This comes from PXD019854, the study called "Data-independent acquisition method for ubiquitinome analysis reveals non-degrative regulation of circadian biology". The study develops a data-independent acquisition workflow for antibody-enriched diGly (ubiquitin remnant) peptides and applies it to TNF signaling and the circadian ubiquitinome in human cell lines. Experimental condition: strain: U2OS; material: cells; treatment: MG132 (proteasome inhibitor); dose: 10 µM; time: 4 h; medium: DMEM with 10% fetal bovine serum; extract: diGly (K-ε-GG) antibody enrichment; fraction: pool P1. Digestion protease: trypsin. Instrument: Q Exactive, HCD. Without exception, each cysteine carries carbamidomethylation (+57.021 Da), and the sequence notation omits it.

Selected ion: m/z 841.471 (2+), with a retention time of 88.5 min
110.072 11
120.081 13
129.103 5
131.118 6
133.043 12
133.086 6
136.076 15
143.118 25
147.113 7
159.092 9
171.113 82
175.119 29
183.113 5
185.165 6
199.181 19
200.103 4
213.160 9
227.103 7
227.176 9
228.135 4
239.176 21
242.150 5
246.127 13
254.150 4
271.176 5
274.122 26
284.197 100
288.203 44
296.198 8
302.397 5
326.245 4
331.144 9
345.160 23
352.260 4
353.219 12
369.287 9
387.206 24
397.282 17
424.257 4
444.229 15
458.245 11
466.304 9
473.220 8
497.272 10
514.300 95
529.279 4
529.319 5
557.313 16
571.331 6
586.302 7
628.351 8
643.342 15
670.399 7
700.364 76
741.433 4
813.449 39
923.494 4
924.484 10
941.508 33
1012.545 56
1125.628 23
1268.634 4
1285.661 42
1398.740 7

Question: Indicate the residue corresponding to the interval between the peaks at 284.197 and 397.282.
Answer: For a gap of 113.085, the match is leucine or isoleucine (L/I), with residue mass 113.084.

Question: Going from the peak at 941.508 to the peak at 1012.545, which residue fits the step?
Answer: The spacing of 71.037 matches alanine (A), whose residue mass is 71.037.

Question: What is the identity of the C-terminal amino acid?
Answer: R = arginine.

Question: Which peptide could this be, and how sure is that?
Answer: AVLICLAQLGEPELR
Match confidence: 99%

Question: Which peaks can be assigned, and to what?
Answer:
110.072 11 unknown
120.081 13 unknown
129.103 5 unknown
131.118 6 unknown
133.043 12 imm. C(cam)
133.086 6 unknown
136.076 15 unknown
143.118 25 a2
147.113 7 unknown
159.092 9 unknown
171.113 82 b2
175.119 29 y1
183.113 5 unknown
185.165 6 VL-CO internal
199.181 19 LI-CO internal
200.103 4 AQ internal
213.160 9 VL internal
227.103 7 EP internal
227.176 9 LI internal
228.135 4 unknown
239.176 21 unknown
242.150 5 QL internal
246.127 13 IC-CO internal
254.150 4 unknown
271.176 5 y2-NH3
274.122 26 IC internal
284.197 100 b3
288.203 44 y2
296.198 8 unknown
302.397 5 unknown
326.245 4 VLI internal
331.144 9 unknown
345.160 23 CLA internal
352.260 4 unknown
353.219 12 unknown
369.287 9 a4
387.206 24 LIC internal
397.282 17 b4
424.257 4 unknown
444.229 15 unknown
458.245 11 ICLA internal
466.304 9 unknown
473.220 8 CLAQ internal
497.272 10 y4-NH3
514.300 95 y4
529.279 4 unknown
529.319 5 a5
557.313 16 b5
571.331 6 unknown
586.302 7 unknown
628.351 8 unknown
643.342 15 y5
670.399 7 b6
700.364 76 y6
741.433 4 b7
813.449 39 y7
923.494 4 y8-H2O
924.484 10 y8-NH3
941.508 33 y8
1012.545 56 y9
1125.628 23 y10
1268.634 4 y11-NH3
1285.661 42 y11
1398.740 7 y12

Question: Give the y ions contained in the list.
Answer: y1, y2, y4, y5, y6, y7, y8, y9, y10, y11 and y12.

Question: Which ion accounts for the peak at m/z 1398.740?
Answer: Ion: y12. m/z: 1398.740. Corresponds to the last 12 residues (ICLAQLGEPELR), charge 1+.